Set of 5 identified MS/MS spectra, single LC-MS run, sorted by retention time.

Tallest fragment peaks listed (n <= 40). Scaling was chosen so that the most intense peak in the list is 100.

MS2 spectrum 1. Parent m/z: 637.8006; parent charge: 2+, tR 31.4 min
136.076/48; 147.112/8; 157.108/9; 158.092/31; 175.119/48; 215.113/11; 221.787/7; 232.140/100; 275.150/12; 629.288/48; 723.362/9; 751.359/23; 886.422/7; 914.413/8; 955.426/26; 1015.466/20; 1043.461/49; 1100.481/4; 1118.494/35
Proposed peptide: RYGTC[+57.0215]IYQ[+0.9840]GR
Match confidence: high, 99%
Residues the ladder does not order: G3-I6
Matched peaks:
136.076/48 [Imm-Y]; 147.112/8 [n/a]; 157.108/9 [y1-H2O]; 158.092/31 [y1-NH3]; 175.119/48 [y1]; 215.113/11 [y2-NH3]; 221.787/7 [n/a]; 232.140/100 [y2]; 275.150/12 [n/a]; 629.288/48 [p-NH3++]; 723.362/9 [a6]; 751.359/23 [b6]; 886.422/7 [a7]; 914.413/8 [b7]; 955.426/26 [y8]; 1015.466/20 [a8]; 1043.461/49 [b8]; 1100.481/4 [b9]; 1118.494/35 [y9]

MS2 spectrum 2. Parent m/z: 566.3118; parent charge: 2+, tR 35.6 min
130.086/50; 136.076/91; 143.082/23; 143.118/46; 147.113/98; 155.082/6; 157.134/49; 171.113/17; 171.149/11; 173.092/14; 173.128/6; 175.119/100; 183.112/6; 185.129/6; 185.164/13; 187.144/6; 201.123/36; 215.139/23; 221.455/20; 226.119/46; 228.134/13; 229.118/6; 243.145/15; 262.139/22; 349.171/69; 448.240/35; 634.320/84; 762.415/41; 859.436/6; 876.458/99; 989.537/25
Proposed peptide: AAINKWVSN[+0.9840]K
Match confidence: high, 99%
From protein: Antithrombin-III (SERPINC1, P01008)
Protein positions: 216-225
Residues the ladder does not order: none
Matched peaks:
130.086/50 [y1-NH3]; 136.076/91 [n/a]; 143.082/23 [b2]; 143.118/46 [n/a]; 147.113/98 [y1]; 155.082/6 [n/a]; 157.134/49 [internal AI-CO]; 171.113/17 [n/a]; 171.149/11 [n/a]; 173.092/14 [n/a]; 173.128/6 [n/a]; 175.119/100 [n/a]; 183.112/6 [n/a]; 185.129/6 [internal AI]; 185.164/13 [n/a]; 187.144/6 [n/a]; 201.123/36 [n/a]; 215.139/23 [n/a]; 221.455/20 [n/a]; 226.119/46 [n/a]; 228.134/13 [internal IN]; 229.118/6 [n/a]; 243.145/15 [internal NK]; 262.139/22 [y2]; 349.171/69 [y3]; 448.240/35 [y4]; 634.320/84 [y5]; 762.415/41 [y6]; 859.436/6 [y7-NH3]; 876.458/99 [y7]; 989.537/25 [y8]

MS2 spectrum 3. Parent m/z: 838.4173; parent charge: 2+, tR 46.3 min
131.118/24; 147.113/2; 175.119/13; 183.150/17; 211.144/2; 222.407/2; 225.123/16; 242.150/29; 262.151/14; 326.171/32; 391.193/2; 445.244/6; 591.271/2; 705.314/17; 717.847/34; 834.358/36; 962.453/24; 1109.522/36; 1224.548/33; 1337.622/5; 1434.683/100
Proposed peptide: LQPLDFKENAEQ[+0.9840]SR
Match confidence: high, 99%
From protein: Antithrombin-III (SERPINC1, P01008)
Protein positions: 202-215
Residues the ladder does not order: L1-Q2, A10-E11
Matched peaks:
131.118/24 [n/a]; 147.113/2 [n/a]; 175.119/13 [y1]; 183.150/17 [internal PL-CO]; 211.144/2 [internal PL]; 222.407/2 [n/a]; 225.123/16 [b2-NH3]; 242.150/29 [b2]; 262.151/14 [y2]; 326.171/32 [internal PLD]; 391.193/2 [y3]; 445.244/6 [n/a]; 591.271/2 [y5]; 705.314/17 [y6]; 717.847/34 [y12++]; 834.358/36 [y7]; 962.453/24 [y8]; 1109.522/36 [y9]; 1224.548/33 [y10]; 1337.622/5 [y11]; 1434.683/100 [y12]

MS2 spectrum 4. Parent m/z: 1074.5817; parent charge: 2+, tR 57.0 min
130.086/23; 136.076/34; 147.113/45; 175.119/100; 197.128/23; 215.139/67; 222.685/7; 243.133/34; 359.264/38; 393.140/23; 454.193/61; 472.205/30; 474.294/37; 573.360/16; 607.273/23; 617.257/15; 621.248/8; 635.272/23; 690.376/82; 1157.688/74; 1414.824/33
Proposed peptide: Q[+0.9840]INDYVEKGTQGKIVDLVK
Match confidence: fairly high, 95%
From protein: Alpha-1-antitrypsin (SERPINA1, P01009)
Protein positions: 180-198
Residues the ladder does not order: Q1-I2, N3-D4, E7-K8, G9-I14, L17-V18
Matched peaks:
130.086/23 [y1-NH3]; 136.076/34 [Imm-Y]; 147.113/45 [y1]; 175.119/100 [n/a]; 197.128/23 [n/a]; 215.139/67 [a2]; 222.685/7 [n/a]; 243.133/34 [b2]; 359.264/38 [y3]; 393.140/23 [internal NDY]; 454.193/61 [b4-H2O]; 472.205/30 [b4]; 474.294/37 [y4]; 573.360/16 [y5]; 607.273/23 [a5]; 617.257/15 [b5-H2O]; 621.248/8 [n/a]; 635.272/23 [b5]; 690.376/82 [n/a]; 1157.688/74 [y11]; 1414.824/33 [y13]

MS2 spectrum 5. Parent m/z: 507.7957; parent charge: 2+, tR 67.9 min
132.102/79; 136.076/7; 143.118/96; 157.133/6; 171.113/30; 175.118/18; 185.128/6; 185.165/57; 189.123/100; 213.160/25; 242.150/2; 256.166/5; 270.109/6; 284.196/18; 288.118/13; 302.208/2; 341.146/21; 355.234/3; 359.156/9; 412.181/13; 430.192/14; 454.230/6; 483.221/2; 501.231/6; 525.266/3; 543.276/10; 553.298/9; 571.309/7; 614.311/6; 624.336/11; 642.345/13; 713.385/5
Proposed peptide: LVAASQ[+0.9840]AALGL
Match confidence: high, 98%
From protein: Albumin (ALB, P02768)
Protein positions: 599-609
Residues the ladder does not order: L1-V2, S5-Q6
Matched peaks:
132.102/79 [y1]; 136.076/7 [n/a]; 143.118/96 [n/a]; 157.133/6 [internal AL-CO]; 171.113/30 [y2-H2O]; 175.118/18 [n/a]; 185.128/6 [internal AL]; 185.165/57 [a2]; 189.123/100 [y2]; 213.160/25 [b2]; 242.150/2 [internal VAA]; 256.166/5 [internal AAL]; 270.109/6 [internal ASQ[+0.9840]-H2O]; 284.196/18 [b3]; 288.118/13 [internal ASQ[+0.9840]]; 302.208/2 [y3]; 341.146/21 [n/a]; 355.234/3 [b4]; 359.156/9 [internal AASQ[+0.9840]]; 412.181/13 [n/a]; 430.192/14 [n/a]; 454.230/6 [n/a]; 483.221/2 [n/a]; 501.231/6 [n/a]; 525.266/3 [n/a]; 543.276/10 [n/a]; 553.298/9 [b6-H2O]; 571.309/7 [b6]; 614.311/6 [n/a]; 624.336/11 [b7-H2O]; 642.345/13 [b7]; 713.385/5 [b8]

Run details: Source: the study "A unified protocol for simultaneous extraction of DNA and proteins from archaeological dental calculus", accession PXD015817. The sample was obtained from Homo sapiens. Calculus UV irradiated, milled and subsampled; proteins extracted with the unified DNA/protein protocol or modified FASP from 2 or 10 mg; tryptic digests run by nanoLC-MS/MS on a Q Exactive HF with an ACQUITY UPLC M-Class system. The sample: material: archaeological dental calculus. Peptides were generated by digestion with trypsin.